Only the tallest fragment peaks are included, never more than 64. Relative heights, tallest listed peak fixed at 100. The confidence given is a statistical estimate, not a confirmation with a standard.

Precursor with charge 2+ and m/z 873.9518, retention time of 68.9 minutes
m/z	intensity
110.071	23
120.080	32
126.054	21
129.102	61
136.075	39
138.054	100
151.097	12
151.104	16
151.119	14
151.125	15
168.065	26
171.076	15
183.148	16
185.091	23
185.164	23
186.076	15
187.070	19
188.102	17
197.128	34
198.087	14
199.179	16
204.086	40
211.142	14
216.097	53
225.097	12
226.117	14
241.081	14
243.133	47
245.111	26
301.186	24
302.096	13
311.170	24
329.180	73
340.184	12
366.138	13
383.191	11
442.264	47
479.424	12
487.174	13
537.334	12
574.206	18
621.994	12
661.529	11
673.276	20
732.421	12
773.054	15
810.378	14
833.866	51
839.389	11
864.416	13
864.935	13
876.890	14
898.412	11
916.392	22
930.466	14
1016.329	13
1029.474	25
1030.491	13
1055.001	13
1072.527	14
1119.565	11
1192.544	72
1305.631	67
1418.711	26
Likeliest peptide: NTLIIYLDKVSHSED [firm, 99%]
PTMs: none | Theoretical neutral mass: 1745.8836 Da | Mass error: +3.1 ppm | Source protein: Complement C3 (C3, P01024) | Protein positions: 1442-1456 | Species: Homo sapiens | Neutral mass: 1745.889 Da
Matched peaks: 110.071: imm(H); 136.075: imm(Y); 188.102: a2; 198.087: b2-18; 216.097: b2; 301.186: a3; 311.170: b3-18; 329.180: b3; 442.264: b4; 487.174: y4; 537.334: b5-18; 574.206: y5; 673.276: y6; 864.935: parent-18^2; 916.392: y8; 1029.474: y9; 1192.544: y10; 1305.631: y11; 1418.711: y12

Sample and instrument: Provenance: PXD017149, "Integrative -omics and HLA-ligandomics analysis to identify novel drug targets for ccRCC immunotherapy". The sample comes from Homo sapiens. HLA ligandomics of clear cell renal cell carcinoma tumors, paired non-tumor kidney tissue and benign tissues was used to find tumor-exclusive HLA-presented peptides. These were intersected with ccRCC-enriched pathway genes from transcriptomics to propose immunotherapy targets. Sample conditions: material: tumor tissue; clinical group: clear cell renal cell carcinoma; extract: HLA class II peptides (Tü39 and L243 immunoprecipitation). Measurement was carried out with no protease digestion. Instrument used: LTQ Orbitrap. Fragmentation used: HCD.